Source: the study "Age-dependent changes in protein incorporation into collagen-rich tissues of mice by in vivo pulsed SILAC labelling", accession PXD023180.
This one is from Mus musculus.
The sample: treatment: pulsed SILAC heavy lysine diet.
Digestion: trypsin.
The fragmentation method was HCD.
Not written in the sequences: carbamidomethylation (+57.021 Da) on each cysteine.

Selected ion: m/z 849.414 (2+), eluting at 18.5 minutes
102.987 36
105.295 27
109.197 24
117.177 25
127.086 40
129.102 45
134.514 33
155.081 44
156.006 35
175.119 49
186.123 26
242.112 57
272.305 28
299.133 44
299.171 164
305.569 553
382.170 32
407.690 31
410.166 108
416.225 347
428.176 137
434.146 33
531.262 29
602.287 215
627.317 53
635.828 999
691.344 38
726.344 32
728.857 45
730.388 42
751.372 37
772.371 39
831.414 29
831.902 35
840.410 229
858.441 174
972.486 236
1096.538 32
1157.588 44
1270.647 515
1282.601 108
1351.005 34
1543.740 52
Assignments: 175.12 -> y1 +R, 416.23 -> y4 +P[Oxidation]GA, 602.29 -> y6 +GE, 730.39 -> y7 +K, 858.44 -> y9 +GA, 972.49 -> y10 +N, 1157.59 -> y12 +GK, 1270.65 -> y13 +P[Oxidation], 635.83 -> y13(2+), 728.86 -> y15(2+) +GE, 1543.74 -> y16 +S, 772.37 -> y16(2+), 155.08 -> b2 +GP, 242.11 -> b3 +S, 299.13 -> b4 +G, 428.18 -> b5 +E, 726.34 -> b8 +P[Oxidation]GK, 1096.54 -> b12, 1282.60 -> b14 +GE, 627.32 -> y13-NH3(2+), 691.34 -> y14-H2O(2+), 410.17 -> b5-H2O, 127.09 -> a2, 840.41 -> precursor-H2O(2+), 186.12 -> internal GK, 299.17 -> internal P[Oxidation]GK
Peptide call: GPSGEP[Oxidation]GKNGAKGEP[Oxidation]GAR
Assignment confidence: medium